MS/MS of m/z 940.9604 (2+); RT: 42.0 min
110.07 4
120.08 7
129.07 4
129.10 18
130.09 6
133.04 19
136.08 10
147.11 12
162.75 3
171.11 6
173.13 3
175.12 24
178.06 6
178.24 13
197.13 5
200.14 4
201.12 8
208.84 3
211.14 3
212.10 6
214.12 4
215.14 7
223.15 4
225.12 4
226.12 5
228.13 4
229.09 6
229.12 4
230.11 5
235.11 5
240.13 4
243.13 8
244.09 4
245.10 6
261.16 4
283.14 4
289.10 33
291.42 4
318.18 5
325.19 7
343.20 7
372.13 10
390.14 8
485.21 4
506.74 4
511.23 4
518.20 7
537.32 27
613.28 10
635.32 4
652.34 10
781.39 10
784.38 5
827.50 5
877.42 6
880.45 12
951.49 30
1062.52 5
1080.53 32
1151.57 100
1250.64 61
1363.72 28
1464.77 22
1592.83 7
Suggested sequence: GAC[Carbamidomethyl]QTLVAEAVEDSFKR (99%)
Chemical formula: C79H129N23O28S
Mass error: -1.9 ppm
Share of listed intensity explained: 75%
Bonds covered: 13 of 16
Observed mass: 1879.906 Da
What each peak is: imm F = 120.08, b2 = 129.07, imm C(cam) = 133.04, int(VA) = 171.11, y1 = 175.12, int(TL-H2O) = 197.13, int(VE-CO) = 201.12, int(QT-H2O) = 212.10, int(TL) = 215.14, int(VE) = 229.12, int(QT) = 230.11, int(SF) = 235.11, b3 = 289.10, int(QTL-H2O) = 325.19, int(QTL) = 343.20, int(C[Carbamidomethyl]QT-H2O) = 372.13, int(C[Carbamidomethyl]QT) = 390.14, b5 = 518.20, y4 = 537.32, b6-H2O = 613.28, y5-NH3 = 635.32, y5 = 652.34, y6 = 781.39, y7 = 880.45, y8 = 951.49, y9-H2O = 1062.52, y9 = 1080.53, y10 = 1151.57, y11 = 1250.64, y12 = 1363.72, y13 = 1464.77, y14 = 1592.83

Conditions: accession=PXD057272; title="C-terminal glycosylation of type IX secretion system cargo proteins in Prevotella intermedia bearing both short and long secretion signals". Species: Prevotella intermedia ATCC 25611 = DSM 20706. The sample: strain: ATCC 25611; medium: brain-heart infusion and tryptic soy broth with hemin, vitamin K and cysteine; time: 24 h growth. The sample was digested using trypsin. Instrument | Orbitrap Fusion Lumos.